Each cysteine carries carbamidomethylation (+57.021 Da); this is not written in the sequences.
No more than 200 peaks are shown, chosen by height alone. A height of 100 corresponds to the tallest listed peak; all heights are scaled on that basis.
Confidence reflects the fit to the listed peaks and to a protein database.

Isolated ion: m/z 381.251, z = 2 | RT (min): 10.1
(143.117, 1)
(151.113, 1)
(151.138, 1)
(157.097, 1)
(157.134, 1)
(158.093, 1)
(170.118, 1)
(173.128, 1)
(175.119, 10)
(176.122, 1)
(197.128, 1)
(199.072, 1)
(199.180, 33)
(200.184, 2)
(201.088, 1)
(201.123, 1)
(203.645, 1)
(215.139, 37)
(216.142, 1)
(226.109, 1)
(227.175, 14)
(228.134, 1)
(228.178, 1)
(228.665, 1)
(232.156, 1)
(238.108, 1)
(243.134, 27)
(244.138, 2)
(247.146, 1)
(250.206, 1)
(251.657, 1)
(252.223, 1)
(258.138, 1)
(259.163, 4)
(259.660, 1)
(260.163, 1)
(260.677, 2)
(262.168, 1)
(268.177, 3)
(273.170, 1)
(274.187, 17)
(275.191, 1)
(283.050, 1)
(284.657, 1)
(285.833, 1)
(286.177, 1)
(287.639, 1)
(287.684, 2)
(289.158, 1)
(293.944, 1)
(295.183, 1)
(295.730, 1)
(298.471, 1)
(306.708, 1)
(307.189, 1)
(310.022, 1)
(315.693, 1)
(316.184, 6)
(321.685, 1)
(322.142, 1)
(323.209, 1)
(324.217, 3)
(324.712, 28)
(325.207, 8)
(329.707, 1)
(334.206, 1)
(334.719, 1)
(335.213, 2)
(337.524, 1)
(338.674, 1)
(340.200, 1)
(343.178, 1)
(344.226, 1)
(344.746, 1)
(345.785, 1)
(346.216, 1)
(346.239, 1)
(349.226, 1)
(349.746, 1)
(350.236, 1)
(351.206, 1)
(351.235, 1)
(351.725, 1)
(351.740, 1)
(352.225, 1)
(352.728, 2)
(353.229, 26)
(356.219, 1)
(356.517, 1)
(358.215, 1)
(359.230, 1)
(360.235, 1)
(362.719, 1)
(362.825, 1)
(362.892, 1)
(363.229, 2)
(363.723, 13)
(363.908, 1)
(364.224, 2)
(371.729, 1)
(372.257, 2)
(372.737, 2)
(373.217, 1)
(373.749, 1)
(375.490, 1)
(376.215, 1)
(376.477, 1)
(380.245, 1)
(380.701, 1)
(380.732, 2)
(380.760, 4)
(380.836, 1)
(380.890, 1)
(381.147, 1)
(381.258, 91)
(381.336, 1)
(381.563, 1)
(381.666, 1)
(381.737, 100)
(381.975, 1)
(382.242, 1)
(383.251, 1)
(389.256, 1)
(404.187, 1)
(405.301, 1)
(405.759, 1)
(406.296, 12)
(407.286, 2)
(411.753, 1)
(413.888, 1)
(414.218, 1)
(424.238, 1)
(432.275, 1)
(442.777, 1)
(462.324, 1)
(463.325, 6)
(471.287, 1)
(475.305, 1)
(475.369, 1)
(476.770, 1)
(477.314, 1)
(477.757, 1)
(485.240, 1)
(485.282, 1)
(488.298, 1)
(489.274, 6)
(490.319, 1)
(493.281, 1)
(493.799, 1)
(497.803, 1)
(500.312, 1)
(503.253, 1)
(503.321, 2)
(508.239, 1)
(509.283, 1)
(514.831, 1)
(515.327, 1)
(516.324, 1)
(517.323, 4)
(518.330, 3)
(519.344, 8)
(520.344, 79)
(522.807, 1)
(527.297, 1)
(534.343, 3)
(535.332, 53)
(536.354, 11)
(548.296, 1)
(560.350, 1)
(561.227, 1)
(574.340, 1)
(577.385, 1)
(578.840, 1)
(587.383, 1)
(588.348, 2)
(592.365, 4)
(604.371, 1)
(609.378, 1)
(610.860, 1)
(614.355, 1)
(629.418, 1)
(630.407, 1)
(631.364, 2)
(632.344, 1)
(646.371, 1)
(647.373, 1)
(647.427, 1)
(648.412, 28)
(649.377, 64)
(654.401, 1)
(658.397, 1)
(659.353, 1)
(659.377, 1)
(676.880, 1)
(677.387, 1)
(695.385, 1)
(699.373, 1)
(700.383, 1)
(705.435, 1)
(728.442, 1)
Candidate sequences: no peptide assigned
Neutral mass: 760.487 Da

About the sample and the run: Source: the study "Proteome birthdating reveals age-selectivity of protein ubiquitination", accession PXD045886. This one is from Homo sapiens. The study develops proteome birthdating, which barcodes proteins by their time of synthesis with NeuCode isotopic lysine labels, to measure turnover and the age distribution of ubiquitinated proteins in human cells. These two runs are vehicle (DMSO) treated replicates. The sample: treatment: vehicle (DMSO). The proteins had been digested by trypsin. How were the spectra acquired? On Orbitrap Fusion Lumos, using HCD.